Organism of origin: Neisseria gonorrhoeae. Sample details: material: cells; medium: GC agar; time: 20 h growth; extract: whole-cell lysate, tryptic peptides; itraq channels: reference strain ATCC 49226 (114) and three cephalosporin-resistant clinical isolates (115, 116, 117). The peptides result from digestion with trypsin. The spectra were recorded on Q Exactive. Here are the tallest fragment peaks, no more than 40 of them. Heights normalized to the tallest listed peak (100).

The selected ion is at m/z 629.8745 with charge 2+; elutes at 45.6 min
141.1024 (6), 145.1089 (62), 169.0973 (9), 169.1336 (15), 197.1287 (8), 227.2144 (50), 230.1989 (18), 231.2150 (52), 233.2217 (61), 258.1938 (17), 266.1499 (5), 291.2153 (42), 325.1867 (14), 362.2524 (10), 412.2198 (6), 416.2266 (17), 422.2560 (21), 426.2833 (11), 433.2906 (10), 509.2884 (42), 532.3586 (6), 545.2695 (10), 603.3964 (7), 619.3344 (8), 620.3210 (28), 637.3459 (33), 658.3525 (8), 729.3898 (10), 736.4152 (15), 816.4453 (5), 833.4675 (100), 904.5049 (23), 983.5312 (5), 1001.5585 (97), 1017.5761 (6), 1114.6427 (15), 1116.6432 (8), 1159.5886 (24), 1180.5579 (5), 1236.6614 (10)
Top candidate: [+144.1021]-IPAPVQSMK[+144.1021] (prob. 99%)
Monoisotopic mass: 1257.7359 Da
Error: -1.1 ppm
Explained intensity: 65%
Cleavages seen: 8 of 8
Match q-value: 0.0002
From protein: UPF0210 protein NGO_1297 (NGO_1297, Q5F786)
Measured neutral mass: 1257.734 Da
Order not fixed by the main ion series: none
Ions assigned:
y1 +K[+144.1021]: 291.2153
y2 +M: 422.2560
y3 +S: 509.2884
y4 +Q: 637.3459
y5 +V: 736.4152
y6 +P: 833.4675
y7 +A: 904.5049
y8 +P: 1001.5585
b1 +[+144.1021]-I: 258.1938
b3 +PA: 426.2833
y4-H2O: 619.3344
y4-NH3: 620.3210
y6-NH3: 816.4453
a1: 230.1989
int(PA-CO): 141.1024
int(PA): 169.0973
int(PV-CO): 169.1336
int(PV): 197.1287
int(PAP): 266.1499
int(PVQ): 325.1867
int(PVQS): 412.2198
whole tag: 145.1089